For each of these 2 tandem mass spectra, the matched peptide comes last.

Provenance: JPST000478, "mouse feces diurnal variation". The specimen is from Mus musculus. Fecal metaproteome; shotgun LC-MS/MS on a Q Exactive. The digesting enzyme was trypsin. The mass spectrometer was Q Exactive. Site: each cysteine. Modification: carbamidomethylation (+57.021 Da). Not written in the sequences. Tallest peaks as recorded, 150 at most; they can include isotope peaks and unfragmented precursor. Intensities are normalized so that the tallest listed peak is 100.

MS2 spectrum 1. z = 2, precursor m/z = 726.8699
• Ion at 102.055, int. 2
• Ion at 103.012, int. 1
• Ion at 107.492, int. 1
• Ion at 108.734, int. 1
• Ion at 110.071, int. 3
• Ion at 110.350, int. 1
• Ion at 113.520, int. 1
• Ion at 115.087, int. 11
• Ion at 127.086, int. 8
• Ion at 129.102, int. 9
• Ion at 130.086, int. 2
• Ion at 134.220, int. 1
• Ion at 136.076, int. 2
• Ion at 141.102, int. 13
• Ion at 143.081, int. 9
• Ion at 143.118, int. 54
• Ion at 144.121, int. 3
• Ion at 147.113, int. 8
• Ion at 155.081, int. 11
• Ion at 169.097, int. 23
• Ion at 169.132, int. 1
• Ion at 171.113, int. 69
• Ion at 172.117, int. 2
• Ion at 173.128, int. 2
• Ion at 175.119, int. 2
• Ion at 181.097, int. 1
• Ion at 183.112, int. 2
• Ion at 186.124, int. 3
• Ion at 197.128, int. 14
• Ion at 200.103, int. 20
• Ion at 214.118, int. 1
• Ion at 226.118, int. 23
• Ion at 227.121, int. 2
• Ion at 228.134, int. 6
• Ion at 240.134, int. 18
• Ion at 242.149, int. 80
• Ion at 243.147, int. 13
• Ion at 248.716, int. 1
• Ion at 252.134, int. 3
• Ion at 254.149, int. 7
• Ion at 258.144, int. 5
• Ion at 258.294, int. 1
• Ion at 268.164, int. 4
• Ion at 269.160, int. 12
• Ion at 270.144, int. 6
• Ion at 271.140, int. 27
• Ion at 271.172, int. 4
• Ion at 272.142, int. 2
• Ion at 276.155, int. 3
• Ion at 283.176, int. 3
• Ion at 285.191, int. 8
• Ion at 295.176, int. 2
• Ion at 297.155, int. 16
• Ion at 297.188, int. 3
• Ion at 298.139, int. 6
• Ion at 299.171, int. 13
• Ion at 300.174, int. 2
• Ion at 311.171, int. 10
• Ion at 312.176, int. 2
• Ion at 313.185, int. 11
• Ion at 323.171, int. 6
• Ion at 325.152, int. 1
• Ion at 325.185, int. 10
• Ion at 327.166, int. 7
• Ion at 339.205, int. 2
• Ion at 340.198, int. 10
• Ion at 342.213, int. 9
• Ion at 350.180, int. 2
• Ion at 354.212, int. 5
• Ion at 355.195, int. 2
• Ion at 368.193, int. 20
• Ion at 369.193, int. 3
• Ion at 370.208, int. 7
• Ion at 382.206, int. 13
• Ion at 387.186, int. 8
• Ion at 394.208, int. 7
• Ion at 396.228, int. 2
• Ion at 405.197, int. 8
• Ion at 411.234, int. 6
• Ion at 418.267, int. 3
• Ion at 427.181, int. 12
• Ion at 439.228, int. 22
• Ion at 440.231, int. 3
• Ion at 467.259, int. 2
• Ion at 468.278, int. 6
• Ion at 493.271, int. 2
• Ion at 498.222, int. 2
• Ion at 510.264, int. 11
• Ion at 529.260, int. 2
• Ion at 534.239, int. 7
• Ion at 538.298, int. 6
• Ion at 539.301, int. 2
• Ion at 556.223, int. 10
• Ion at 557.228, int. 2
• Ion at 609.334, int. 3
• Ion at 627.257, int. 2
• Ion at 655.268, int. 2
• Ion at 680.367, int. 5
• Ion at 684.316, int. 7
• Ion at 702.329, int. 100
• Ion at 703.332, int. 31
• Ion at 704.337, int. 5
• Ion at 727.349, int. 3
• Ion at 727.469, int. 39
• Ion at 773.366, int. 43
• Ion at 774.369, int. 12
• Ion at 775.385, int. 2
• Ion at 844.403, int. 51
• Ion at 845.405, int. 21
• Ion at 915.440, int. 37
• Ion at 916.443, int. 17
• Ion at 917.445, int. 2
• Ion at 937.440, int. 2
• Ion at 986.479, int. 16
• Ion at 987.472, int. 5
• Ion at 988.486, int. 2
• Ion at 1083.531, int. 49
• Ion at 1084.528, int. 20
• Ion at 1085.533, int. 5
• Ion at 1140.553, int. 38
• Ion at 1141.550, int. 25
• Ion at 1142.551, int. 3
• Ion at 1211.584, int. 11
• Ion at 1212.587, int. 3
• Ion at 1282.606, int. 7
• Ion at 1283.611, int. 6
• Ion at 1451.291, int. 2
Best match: GLGPAAACPEGSPLR
Estimated probability: 0.95
Annotated peaks:
imm E 102.06
a2 143.12
a2 isotope 144.12
b2 171.11
b2 isotope 172.12
y1 175.12
b3 228.13
y2-NH3 271.17
b4 325.19
b5 396.23
b6 467.26
y10^2+ 529.26
b7 538.30
b7 isotope 539.30
y8 915.44
y8 isotope 916.44
y8 2nd isotope 917.45
y9 986.48
y13 1282.61
y13 isotope 1283.61

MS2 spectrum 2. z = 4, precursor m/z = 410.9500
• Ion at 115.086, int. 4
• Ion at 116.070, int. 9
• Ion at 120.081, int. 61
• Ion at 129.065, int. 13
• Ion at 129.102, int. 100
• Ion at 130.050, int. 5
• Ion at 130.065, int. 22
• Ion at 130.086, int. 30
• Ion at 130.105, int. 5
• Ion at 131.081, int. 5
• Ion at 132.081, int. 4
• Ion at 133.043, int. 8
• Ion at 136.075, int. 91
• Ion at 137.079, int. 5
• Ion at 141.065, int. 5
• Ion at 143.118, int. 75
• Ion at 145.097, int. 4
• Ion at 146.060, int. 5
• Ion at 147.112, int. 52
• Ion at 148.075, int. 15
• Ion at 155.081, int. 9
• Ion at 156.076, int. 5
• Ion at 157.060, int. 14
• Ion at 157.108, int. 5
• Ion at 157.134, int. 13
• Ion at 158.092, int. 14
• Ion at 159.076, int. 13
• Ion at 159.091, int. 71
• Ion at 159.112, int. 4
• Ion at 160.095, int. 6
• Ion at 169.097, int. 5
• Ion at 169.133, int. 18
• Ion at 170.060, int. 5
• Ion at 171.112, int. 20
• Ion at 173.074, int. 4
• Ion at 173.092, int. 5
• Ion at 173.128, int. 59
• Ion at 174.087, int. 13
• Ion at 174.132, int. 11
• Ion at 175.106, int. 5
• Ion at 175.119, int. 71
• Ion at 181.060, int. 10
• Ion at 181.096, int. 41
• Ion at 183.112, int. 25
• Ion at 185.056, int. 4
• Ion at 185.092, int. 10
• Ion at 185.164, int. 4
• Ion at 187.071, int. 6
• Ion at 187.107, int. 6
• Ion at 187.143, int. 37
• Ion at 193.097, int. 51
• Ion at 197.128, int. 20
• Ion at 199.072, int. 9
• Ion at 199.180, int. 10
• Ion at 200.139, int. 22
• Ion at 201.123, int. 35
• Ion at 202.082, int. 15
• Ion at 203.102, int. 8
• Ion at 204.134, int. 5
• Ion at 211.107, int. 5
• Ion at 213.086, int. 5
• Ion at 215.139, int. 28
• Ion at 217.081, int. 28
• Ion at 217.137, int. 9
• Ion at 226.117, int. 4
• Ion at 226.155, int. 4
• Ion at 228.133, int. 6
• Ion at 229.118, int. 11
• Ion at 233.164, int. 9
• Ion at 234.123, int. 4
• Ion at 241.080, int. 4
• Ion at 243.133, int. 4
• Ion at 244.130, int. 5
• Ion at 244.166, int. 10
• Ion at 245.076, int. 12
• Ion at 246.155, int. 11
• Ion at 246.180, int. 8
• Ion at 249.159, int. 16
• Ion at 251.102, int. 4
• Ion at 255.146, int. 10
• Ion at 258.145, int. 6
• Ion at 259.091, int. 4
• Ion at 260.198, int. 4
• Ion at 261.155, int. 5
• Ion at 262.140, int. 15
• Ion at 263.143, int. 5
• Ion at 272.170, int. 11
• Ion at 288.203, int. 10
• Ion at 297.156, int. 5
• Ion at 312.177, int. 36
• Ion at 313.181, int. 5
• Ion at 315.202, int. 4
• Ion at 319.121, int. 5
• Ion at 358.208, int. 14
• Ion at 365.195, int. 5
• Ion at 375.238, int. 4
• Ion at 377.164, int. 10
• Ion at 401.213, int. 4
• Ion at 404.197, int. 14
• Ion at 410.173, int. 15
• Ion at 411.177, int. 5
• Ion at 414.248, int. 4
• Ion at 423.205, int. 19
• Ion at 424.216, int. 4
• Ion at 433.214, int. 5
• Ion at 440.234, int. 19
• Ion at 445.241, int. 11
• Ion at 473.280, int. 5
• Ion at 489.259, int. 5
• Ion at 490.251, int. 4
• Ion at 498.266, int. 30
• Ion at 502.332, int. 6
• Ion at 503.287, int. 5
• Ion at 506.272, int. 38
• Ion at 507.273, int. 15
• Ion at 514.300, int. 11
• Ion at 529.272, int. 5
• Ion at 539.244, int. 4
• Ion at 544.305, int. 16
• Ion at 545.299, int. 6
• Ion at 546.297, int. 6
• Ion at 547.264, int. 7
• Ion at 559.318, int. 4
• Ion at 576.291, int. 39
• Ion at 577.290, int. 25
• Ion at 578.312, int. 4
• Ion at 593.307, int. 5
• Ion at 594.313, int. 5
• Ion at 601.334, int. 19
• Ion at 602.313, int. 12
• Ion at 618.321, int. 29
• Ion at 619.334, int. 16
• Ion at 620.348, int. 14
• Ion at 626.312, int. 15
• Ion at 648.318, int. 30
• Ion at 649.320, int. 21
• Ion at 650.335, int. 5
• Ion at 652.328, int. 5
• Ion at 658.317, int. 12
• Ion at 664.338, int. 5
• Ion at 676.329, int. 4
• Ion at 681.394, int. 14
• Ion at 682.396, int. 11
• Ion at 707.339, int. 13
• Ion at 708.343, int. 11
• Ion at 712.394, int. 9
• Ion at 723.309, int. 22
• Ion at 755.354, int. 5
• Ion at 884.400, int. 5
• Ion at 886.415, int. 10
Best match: RKEDEVEEWQHR
Estimated probability: 0.90
Annotated peaks:
y1-H2O 157.11
y1-NH3 158.09
imm W 159.09
imm W isotope 160.10
y1 175.12
y2 312.18
y2 isotope 313.18
b3 414.25
y3-NH3 423.21
y3 440.23
b4 529.27
y4 626.31
b5 658.32
y5 755.35
y6 884.40
b7 886.42